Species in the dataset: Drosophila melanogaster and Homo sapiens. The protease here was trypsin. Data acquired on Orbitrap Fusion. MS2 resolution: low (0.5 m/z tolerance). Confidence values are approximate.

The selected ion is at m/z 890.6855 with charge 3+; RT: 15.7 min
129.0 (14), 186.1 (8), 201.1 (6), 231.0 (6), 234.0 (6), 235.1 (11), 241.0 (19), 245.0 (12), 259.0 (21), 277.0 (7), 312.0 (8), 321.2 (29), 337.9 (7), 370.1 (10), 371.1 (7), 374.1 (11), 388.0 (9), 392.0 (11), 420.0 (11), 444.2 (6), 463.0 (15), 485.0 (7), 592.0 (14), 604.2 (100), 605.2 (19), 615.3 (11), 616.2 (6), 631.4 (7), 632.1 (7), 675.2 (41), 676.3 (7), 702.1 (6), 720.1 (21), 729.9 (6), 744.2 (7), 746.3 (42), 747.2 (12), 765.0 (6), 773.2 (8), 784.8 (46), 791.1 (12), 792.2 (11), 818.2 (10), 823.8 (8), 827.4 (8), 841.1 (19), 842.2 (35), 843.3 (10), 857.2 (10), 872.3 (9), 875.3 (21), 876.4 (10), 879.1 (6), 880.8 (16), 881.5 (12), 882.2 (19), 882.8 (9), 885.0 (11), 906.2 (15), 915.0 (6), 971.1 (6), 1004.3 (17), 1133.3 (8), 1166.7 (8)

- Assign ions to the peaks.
  m/z 234.0: y2
m/z 321.2: y3
m/z 420.0: y4
m/z 604.2: y6
m/z 675.2: y7
m/z 746.3: y8
m/z 875.3: y9
m/z 1004.3: y10
m/z 1133.3: y11
m/z 632.1: y12(2+)
m/z 818.2: y15(2+)
m/z 882.8: y16(2+)
m/z 277.0: b2
m/z 392.0: b3
m/z 463.0: b4
m/z 592.0: b5
m/z 720.1: b6
m/z 791.1: b7
m/z 906.2: b8
m/z 129.0: y1-H2O
m/z 857.2: y9-H2O
m/z 259.0: b2-H2O
m/z 702.1: b6-H2O
m/z 773.2: b7-H2O
m/z 374.1: b3-H2O or y8(2+)
m/z 605.2: y6 iso1
m/z 676.3: y7 iso1
m/z 747.2: y8 iso1
m/z 876.4: y9 iso1

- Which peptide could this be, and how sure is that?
  M(+15.99)EDAEQADEEDEEEEEAAPSVSSK, 0.99

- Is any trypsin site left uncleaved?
  None present.

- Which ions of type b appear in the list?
  b2, b3, b4, b5, b6, b7 and b8.

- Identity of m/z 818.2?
  The ion y15(2+) accounts for m/z 818.2: the last 15 residues (EDEEEEEAAPSVSSK), charge 2+.

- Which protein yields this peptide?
  DNA topoisomerase 2 (Top2, P15348, Drosophila melanogaster), residues 1078 to 1101.